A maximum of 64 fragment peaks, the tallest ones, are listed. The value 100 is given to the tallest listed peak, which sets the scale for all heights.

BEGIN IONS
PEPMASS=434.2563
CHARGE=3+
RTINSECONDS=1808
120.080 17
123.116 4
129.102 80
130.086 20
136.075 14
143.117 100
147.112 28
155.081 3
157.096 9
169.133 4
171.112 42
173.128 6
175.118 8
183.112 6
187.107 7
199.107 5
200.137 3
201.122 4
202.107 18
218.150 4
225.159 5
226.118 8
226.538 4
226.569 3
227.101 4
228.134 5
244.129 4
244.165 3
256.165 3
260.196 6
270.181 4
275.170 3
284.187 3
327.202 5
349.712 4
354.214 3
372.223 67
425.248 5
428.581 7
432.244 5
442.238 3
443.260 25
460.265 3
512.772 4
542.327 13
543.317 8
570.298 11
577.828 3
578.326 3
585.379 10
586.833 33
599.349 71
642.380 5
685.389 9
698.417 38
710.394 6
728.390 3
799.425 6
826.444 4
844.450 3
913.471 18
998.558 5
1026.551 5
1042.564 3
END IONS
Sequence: KSLERELANLK (fair); alternatively SLERELANLKK (speculative)
More than one peptide fits the precursor and some of the fragments.
Measured neutral mass: 1299.747 Da
Peak assignments for the leading candidate: 147.112 = y1, 260.196 = y2, 543.317 = y9++, 586.833 = y10++, 577.828 = b10++, 129.102 = y1-H2O, 130.086 = y1-NH3, 199.107 = b2-NH3, 512.772 = b9-NH3++, 428.581 = prec-NH3+++, 578.326 = b10++ 13C

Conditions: Species of origin: Fervidobacterium pennivorans DSM 9078. Sample details: strain: DSM 9078; genome: CP003260. Proteins were subjected to digestion with trypsin. The instrument was Orbitrap Exploris 480.